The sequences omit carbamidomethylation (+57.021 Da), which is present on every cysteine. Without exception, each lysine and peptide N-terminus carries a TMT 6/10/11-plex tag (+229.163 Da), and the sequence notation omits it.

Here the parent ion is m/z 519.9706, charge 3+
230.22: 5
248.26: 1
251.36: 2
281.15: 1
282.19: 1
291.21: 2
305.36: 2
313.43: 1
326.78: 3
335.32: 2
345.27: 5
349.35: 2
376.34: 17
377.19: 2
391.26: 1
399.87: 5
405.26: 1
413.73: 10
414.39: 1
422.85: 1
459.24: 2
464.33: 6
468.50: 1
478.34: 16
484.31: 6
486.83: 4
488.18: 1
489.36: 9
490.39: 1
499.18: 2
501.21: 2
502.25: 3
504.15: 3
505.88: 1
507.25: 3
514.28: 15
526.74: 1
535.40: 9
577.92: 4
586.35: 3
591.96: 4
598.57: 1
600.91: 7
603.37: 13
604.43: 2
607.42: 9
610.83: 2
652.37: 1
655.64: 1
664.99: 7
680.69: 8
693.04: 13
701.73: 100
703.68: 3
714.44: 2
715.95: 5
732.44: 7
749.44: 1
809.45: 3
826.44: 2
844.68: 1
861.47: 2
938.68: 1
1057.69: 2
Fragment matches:
y1+	376.34
b6++	478.34
parent-H2O+++	514.28
y3+	603.37
b5++	413.73
y8++	607.42
y2+	489.36
b7++	535.40
y4+	732.44
b2-NH3+	484.31
b1+	345.27
b8++	591.96
b5-NH3+	809.45
y3-NH3+	586.35
y7+	1057.69
b2+	501.21
y5+	861.47
y3+ iso1	604.43
y1+ iso1	377.19
b5+	826.44
y2+ iso1	490.39
Putative peptide: DRPVEENLK, 99%
Monoisotopic mass: 1556.8928 Da | Precursor mass error: -1.8 ppm | Backbone bonds with an ion: 7 of 8 | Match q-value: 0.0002 | Source protein: glutamine--tRNA ligase (PAPYR_2615, A0ABQ8URK0) | Taxon: Paratrimastix pyriformis | Measured neutral mass: 1556.890 Da

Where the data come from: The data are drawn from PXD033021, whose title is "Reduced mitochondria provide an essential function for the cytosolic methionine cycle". Sample from Paratrimastix pyriformis. Recorded for this sample: material: cells; tmt channels: differential centrifugation subcellular fractions (LOPIT). Cleavage enzyme: trypsin. MS instrument: Orbitrap Fusion | fragmentation: CID. Expect fragment mass errors of up to 0.5 m/z.